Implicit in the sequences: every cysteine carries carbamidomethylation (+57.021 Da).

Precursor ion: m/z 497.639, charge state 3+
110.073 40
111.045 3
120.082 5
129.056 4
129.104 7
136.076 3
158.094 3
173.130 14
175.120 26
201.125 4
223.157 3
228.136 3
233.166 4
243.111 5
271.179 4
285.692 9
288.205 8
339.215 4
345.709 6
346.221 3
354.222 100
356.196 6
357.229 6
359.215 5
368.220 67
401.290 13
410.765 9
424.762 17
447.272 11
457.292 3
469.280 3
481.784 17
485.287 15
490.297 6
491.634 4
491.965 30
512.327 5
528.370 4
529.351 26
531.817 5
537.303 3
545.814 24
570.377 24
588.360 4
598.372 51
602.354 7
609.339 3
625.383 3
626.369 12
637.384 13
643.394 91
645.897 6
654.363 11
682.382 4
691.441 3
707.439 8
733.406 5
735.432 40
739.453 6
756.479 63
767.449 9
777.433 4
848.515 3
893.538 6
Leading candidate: SLRQLHLNQLIR
Probability: 99%
Molecular formula: C65H115N23O17 | Calculated mass: 1489.8841 Da | Explained intensity: 76% | Backbone bonds with an ion: 10 of 11 | Organism: Homo sapiens
Marked peaks:
imm H	110.073
y1-NH3	158.094
a2	173.130
y1	175.120
b2	201.125
int LN	228.136
int NQ	243.111
y2-NH3	271.179
y2	288.205
b3-H2O	339.215
int LNQ	356.196
b3	357.229
b6-H2O++	359.215
b6++	368.220
y3	401.290
b7++	424.762
y7++	447.272
a4	457.292
int LNQL	469.280
b8++	481.784
b4	485.287
prec-H2O+++	491.634
prec-NH3+++	491.965
y4-NH3	512.327
y4	529.351
b9-NH3++	537.303
b9++	545.814
a5	570.377
b5	598.372
b10++	602.354
y5-NH3	626.369
y10-NH3++	637.384
y5	643.394
y10++	645.897
a6	707.439
b6	735.432
y6-NH3	739.453
y6	756.479
b7	848.515
y7	893.538

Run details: Sample: Homo sapiens. For digestion, trypsin was used. The spectra were recorded with HCD fragmentation.